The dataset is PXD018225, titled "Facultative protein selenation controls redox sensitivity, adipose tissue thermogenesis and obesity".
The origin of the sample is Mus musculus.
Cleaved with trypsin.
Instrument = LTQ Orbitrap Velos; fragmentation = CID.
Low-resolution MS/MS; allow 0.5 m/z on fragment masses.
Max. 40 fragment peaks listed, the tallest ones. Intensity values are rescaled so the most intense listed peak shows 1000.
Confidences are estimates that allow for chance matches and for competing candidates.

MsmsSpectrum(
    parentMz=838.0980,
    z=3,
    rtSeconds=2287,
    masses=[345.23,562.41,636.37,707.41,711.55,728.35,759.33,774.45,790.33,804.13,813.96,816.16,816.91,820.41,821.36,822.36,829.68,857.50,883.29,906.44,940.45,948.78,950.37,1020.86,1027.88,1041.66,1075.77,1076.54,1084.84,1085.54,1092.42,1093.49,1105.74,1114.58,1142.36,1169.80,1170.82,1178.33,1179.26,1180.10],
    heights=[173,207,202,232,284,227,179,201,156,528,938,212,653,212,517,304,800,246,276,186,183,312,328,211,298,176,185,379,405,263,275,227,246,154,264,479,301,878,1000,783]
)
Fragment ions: y7 = 906.44, y9 +GE = 1092.42, y15++ = 1020.86, y16++ +Q = 1084.84, b1 +[TMT6plex]-D = 345.23, b3 +QY = 636.37, b4 +A = 707.41, b6 +EN = 950.37, b10++ = 804.13, b12++ +SA = 883.29, b13++ +M = 948.78, b14++ +W = 1041.66, b15++ +Q = 1105.74, b16++ +Q = 1169.80, y9 13C = 1093.49
Top hit: [TMT6plex]-DQYAENLK[TMT6plex]GESAMWQQR, probability 0.99
PTMs: a TMT 6/10/11-plex tag on the N-terminus and a TMT 6/10/11-plex tag on K8; Precursor mass error: +5.6 ppm; Explained intensity: 30%; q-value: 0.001; Protein's organism: Mus musculus; Precursor neutral mass: 2511.272 Da